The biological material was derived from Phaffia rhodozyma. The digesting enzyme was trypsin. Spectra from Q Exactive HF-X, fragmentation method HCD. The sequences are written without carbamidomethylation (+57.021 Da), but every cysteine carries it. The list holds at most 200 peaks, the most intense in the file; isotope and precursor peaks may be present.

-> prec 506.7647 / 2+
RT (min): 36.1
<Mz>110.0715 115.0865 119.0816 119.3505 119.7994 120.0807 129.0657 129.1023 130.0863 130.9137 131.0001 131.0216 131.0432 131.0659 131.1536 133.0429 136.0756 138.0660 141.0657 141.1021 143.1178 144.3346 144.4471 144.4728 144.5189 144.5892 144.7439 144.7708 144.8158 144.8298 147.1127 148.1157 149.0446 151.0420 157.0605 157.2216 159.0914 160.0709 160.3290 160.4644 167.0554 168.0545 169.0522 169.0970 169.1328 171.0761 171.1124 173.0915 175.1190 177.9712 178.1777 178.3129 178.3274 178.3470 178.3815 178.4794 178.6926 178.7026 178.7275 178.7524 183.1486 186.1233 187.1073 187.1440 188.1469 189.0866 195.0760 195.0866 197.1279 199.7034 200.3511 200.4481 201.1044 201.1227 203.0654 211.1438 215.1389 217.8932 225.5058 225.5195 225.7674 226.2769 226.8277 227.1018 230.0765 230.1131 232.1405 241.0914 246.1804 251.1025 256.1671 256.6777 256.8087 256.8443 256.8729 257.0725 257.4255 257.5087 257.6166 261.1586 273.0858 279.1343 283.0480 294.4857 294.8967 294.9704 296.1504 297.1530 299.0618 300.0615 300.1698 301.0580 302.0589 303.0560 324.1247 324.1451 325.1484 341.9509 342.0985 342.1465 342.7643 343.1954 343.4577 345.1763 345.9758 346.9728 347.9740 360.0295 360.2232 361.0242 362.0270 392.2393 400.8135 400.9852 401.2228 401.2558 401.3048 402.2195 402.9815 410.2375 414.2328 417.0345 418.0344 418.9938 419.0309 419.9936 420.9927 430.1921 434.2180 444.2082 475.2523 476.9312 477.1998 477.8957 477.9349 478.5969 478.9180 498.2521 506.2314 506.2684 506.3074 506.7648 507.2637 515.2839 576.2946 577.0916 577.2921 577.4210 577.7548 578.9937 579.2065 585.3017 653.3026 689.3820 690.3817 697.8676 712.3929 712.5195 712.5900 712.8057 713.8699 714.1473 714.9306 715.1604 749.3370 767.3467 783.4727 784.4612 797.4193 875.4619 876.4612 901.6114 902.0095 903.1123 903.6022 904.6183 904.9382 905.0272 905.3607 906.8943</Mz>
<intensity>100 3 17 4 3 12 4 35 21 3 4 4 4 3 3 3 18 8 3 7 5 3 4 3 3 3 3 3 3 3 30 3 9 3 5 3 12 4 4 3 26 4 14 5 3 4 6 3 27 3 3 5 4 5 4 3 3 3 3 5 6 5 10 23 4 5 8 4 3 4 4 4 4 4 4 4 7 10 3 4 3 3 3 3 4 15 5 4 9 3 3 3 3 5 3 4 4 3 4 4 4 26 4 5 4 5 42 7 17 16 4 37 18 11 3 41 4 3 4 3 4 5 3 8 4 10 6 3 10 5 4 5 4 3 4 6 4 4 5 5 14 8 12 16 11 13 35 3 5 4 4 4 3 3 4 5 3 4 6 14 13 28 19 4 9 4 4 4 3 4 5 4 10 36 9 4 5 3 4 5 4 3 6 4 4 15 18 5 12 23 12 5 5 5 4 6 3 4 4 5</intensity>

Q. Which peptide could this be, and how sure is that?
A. HWLTN[Deamidated]NVK (confidence 98%)

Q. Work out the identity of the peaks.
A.
110.0715	immonium H
129.1023	y1-H2O
130.0863	y1-NH3
147.1127	y1
148.1157	y1 13C
159.0914	immonium W
246.1804	y2
296.1504	a2
297.1530	a2 13C
324.1451	b2
325.1484	b2 13C
343.1954	y3-NH3
360.2232	y3
430.1921	int TN[Deamidated]NV
444.2082	int LTN[Deamidated]N
475.2523	y4
498.2521	p-NH3^2
506.7648	p^2
507.2637	p^2 13C
576.2946	y5
653.3026	b5
689.3820	y6
690.3817	y6 13C
749.3370	b6-H2O
767.3467	b6
875.4619	y7
876.4612	y7 13C